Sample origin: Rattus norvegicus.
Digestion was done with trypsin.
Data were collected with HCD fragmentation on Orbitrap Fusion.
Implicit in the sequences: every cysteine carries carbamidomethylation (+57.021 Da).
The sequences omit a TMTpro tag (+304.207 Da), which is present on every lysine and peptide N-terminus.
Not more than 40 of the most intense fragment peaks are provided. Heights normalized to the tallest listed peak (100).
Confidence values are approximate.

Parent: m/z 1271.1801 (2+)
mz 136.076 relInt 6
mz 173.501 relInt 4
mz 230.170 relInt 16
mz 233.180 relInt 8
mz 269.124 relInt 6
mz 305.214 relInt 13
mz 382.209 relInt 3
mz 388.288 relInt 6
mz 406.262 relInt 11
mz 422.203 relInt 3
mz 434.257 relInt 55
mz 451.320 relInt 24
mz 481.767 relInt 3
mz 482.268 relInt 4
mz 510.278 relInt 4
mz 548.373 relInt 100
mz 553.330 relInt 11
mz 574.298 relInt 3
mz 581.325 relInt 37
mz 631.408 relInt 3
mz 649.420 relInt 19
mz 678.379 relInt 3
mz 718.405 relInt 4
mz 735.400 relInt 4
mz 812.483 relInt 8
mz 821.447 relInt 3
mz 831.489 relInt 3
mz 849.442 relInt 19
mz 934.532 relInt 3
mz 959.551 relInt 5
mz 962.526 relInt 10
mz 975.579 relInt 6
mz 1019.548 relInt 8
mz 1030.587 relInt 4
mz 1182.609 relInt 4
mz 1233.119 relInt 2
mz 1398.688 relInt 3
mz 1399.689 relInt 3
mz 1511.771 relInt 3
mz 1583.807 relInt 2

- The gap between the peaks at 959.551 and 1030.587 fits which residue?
  For a gap of 71.036, the match is alanine (A), with residue mass 71.037.

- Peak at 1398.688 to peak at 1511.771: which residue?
  That is a gap of 113.083, so it matches leucine or isoleucine (L/I) (residue mass 113.084).

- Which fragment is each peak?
  y1 +K (451.320), y2 +P (548.373), y3 +T (649.420), y4 +Y (812.483), y5 +F (959.551), y6 +A (1030.587), b1 +E (434.257), b2 +F (581.325), b3 +P (678.379), b4 +G (735.400), b5 +N (849.442), b6 +L (962.526), b7 +G (1019.548), b8 +Y (1182.609), b10 +SE (1398.688), b11 +L (1511.771), y3-H2O (631.408), a1 (406.262), a2 (553.330), a5 (821.447), a6 (934.532), int(PGN) (269.124), int(PGNL) (382.209), immonium Y (136.076), cleaved tag (305.214), b10 M+1 (1399.689)

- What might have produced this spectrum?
  EFPGNLGYSELAFYTPK
Probability: 99%

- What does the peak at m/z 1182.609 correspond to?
  m/z 1182.609 is identified as b8, representing the first 8 residues (EFPGNLGY), charge 1+.

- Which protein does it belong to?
  Vacuolar protein sorting-associated protein 18 homolog (Vps18, F7F0E9), residues 260 to 276.

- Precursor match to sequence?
  We calculate m/z 1271.1797, so the error is +0.3 ppm.

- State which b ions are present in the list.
  b1, b2, b3, b4, b5, b6, b7, b8, b10 and b11.